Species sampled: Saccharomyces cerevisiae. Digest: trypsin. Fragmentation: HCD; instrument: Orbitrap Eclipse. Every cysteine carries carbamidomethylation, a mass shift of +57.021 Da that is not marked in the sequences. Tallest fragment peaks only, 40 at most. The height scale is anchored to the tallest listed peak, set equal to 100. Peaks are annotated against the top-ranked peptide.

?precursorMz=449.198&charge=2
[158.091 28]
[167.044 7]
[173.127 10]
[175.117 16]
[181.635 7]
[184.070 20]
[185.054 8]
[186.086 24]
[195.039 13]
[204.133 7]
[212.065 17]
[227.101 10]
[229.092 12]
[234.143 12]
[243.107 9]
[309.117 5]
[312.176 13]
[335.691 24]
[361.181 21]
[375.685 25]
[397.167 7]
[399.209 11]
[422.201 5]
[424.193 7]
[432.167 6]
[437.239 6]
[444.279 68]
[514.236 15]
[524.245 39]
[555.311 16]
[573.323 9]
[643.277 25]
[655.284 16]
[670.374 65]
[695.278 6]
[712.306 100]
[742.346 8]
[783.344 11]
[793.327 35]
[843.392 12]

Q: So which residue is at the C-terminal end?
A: Arginine [R].

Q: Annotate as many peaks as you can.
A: y1 +R (175.117); y3 +GE (361.181); y4 +Y (524.245); y5 +M (655.284); y6 +G (712.306); y7 +A (783.344); b2 +NA (186.086); b3 +G (243.107); y6-NH3 (695.278); a2 (158.091)

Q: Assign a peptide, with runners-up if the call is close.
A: NAGMYGER (99%)